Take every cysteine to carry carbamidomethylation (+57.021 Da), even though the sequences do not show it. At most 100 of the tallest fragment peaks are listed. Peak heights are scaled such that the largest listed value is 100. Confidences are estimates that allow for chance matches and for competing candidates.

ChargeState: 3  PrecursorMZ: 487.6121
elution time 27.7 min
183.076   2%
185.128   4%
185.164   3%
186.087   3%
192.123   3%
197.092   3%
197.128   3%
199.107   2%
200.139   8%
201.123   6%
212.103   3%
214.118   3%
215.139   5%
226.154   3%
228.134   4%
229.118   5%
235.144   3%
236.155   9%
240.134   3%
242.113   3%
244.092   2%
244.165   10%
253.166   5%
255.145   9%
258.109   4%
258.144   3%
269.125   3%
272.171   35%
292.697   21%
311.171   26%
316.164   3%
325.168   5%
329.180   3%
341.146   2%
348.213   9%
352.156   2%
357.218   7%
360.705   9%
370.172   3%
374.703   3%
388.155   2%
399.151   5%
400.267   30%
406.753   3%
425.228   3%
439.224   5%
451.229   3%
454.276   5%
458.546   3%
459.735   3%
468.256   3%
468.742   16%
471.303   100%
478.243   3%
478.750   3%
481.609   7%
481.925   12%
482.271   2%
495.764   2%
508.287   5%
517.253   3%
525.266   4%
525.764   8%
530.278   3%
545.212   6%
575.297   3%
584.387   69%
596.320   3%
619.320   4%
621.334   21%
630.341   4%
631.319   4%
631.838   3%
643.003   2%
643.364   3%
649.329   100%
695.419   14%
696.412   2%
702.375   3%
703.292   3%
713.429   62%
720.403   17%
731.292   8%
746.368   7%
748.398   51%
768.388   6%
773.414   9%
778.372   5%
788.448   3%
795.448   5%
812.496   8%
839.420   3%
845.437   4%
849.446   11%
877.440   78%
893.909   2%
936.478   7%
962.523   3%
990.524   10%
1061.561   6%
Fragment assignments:
185.13 → internal LA
192.12 → y3-NH3²⁺
200.14 → internal AK
201.12 → internal VE-CO
226.15 → internal KP
229.12 → internal VE
236.16 → y4²⁺
253.17 → b2-NH3
255.15 → y2-NH3
272.17 → y2
292.70 → y5²⁺
316.16 → b5-H2O²⁺
325.17 → b5²⁺
348.21 → y6-H2O²⁺
357.22 → y6²⁺
374.70 → b6²⁺
400.27 → y3
406.75 → y7²⁺
439.22 → b7²⁺
454.28 → y4-NH3
468.26 → b4-H2O
471.30 → y4
481.61 → precursor-H2O³⁺
495.76 → b8²⁺
584.39 → y5
596.32 → y10²⁺
621.33 → a5
631.32 → b5-H2O
649.33 → b5
695.42 → y6-H2O
713.43 → y6
720.40 → a6
748.40 → b6
812.50 → y7
849.45 → a7
877.44 → b7
962.52 → a8
990.52 → b8
1061.56 → b9
First choice: LRESYVELAKPR
Confidence: confident
Elemental formula: C65H109N19O19
Theoretical neutral mass: 1459.8147 Da
Error: -0.2 ppm
Intensity explained: 73%
Cleavages seen: 7 of 11
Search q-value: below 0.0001
Protein: Ribosomal protein L19 (CTHT_0047080, G0S9T3)
Taxon: Chaetomium thermophilum
Observed mass: 1459.814 Da

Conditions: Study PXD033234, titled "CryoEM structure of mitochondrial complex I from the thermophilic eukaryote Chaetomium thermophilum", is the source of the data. Biological source: Thermochaetoides thermophila. Recorded for this sample: material: purified mitochondrial complex I. Protease for the digest: trypsin. The instrument was Orbitrap Fusion Lumos, and the fragmentation method was HCD.